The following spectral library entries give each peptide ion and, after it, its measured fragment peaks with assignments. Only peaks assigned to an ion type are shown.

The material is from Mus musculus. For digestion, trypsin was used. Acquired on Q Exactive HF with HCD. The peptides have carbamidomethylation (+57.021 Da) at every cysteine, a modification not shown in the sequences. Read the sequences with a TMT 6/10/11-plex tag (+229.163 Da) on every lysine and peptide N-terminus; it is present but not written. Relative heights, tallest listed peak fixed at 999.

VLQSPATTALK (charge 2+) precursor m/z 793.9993
ion 1258.754: 20 [y10]; ion 1098.633: 53 [b9]; ion 1027.595: 23 [b8]; ion 1017.614: 83 [y8];
ion 1009.585: 15 [b8-H2O]; ion 930.583: 190 [y7]; ion 926.552: 34 [b7]; ion 833.530: 18 [y6];
ion 825.502: 23 [b6]; ion 762.492: 55 [y5]; ion 661.446: 76 [y4]; ion 657.414: 200 [b4];
ion 629.418: 86 [a4]; ion 570.382: 296 [b3]; ion 560.397: 113 [y3]; ion 542.387: 77 [a3];
ion 489.360: 164 [y2]; ion 442.323: 293 [b2]; ion 442.229: 24 [internal PATTA]; ion 414.327: 19 [a2];
ion 376.275: 312 [y1]; ion 329.238: 468 [b1]; ion 329.182: 16 [internal LQS]; ion 301.243: 312 [a1];
ion 270.145: 26 [internal PAT]; ion 256.129: 21 [internal SPA]; ion 252.134: 23 [internal PAT-H2O]; ion 242.150: 65 [internal LQ];
ion 230.170: 999 [cleaved tag]; ion 185.092: 27 [internal SP]
Certainty: 0.99